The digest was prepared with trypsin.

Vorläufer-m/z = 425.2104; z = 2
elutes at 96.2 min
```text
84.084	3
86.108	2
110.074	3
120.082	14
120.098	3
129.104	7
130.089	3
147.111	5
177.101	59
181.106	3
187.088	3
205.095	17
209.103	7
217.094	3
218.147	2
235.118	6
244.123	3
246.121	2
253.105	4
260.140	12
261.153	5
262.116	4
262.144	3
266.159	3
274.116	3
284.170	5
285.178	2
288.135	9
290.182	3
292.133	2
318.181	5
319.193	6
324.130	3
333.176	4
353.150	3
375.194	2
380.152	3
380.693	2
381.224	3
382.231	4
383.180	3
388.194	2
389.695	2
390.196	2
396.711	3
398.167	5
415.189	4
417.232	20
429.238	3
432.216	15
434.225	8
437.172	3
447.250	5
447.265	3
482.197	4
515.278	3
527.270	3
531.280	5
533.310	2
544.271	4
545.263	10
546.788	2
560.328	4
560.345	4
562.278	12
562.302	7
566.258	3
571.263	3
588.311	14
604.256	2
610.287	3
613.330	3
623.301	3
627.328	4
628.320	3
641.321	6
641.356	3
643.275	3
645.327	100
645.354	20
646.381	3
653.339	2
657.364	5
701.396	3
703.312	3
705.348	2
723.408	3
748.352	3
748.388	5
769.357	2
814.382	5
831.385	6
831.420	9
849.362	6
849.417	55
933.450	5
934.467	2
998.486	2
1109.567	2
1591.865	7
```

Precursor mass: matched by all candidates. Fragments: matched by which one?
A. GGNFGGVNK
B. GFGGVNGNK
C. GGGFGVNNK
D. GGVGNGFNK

B

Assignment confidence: near certain, 99%
Ions assigned:
147.111  y1+
261.153  y2+
318.181  y3+
432.216  y4+
531.280  y5+
588.311  y6+
645.327  y7+
205.095  b2+
262.116  b3+
703.312  b8+
244.123  y2-NH3+
415.189  y4-NH3+
388.194  y8-NH3++
187.088  b2-H2O+
571.263  b7-H2O+
177.101  a2+
849.417  prec+
120.082  imm. F